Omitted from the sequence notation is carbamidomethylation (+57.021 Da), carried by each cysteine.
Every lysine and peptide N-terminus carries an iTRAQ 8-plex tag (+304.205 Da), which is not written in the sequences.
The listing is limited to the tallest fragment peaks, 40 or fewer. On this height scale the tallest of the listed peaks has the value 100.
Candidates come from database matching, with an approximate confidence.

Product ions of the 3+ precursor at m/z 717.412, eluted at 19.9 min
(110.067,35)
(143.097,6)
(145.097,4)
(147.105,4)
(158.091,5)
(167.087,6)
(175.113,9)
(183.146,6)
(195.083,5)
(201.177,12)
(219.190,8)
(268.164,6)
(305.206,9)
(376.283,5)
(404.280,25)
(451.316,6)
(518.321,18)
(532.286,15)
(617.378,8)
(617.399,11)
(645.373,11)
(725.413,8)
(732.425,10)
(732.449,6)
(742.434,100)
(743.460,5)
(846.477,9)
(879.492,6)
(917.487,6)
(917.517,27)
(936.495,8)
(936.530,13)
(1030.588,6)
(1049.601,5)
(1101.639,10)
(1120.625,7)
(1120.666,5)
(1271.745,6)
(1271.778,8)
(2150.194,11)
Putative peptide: VNVN[Deamidated]GGAIALGHPLGATGAR (confidence 0.99)
PTMs: deamidation on N4 | Calculated monoisotopic mass: 2149.1911 Da | Matched intensity: 58% | Cleavages seen: 13 of 19 | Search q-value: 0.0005 | Observed mass: 2149.214 Da
Fragment matches:
158.091: y1-NH3
376.283: a1
404.280: b1
518.321: b2
532.286: y6
617.399: b3
645.373: y7
725.413: y8-NH3
732.425: b4
742.434: y8
846.477: b6
879.492: y9
917.487: b7
936.495: y10
1030.588: b8
1049.601: y11
1101.639: b9
1120.625: y12
1271.745: b11

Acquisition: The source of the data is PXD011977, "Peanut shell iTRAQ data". The sample material stems from Arachis hypogaea. The sample: run type: fraction series; material: shell; extract: high-pH reversed-phase peptide fraction; itraq channels: mixed treatment conditions. Proteolysis: trypsin. Instrument: TripleTOF 5600.